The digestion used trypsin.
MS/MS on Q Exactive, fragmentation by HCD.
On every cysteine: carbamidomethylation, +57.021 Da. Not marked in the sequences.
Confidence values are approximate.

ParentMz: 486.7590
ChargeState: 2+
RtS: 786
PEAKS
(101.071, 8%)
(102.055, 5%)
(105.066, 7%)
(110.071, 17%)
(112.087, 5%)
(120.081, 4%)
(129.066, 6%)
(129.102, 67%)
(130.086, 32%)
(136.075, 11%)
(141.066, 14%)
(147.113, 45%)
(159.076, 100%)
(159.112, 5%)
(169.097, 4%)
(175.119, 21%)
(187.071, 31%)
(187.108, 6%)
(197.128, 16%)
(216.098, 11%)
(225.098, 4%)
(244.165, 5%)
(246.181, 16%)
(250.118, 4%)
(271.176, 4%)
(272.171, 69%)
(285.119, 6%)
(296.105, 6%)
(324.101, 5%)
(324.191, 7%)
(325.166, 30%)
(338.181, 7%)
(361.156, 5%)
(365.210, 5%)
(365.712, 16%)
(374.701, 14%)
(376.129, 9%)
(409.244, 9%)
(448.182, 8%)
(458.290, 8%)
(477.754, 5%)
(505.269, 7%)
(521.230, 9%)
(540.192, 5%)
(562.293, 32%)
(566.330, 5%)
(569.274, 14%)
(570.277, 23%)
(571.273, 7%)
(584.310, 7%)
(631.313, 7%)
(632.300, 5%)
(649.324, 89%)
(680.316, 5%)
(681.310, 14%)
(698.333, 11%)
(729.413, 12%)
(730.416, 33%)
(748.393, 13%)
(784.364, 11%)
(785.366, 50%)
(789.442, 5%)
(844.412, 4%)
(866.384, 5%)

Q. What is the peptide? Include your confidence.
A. [-17.0265]-QIVSGSRDK
Certainty: confident
Runners-up: -

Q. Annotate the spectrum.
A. 101.07 -> immonium Q, 112.09 -> immonium R-NH3, 129.10 -> y1-H2O, 130.09 -> y1-NH3, 147.11 -> y1, 197.13 -> a2, 324.19 -> b3, 325.17 -> y6++, 374.70 -> y7++, 477.75 -> p-H2O++, 505.27 -> y4, 562.29 -> y5, 631.31 -> y6-H2O, 632.30 -> y6-NH3, 649.32 -> y6, 748.39 -> y7

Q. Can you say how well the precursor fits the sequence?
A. The m/z should be 486.7591 in theory, so the error is -0.2 ppm.

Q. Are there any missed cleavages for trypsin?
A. No cut occurred after R7, so the count is 1.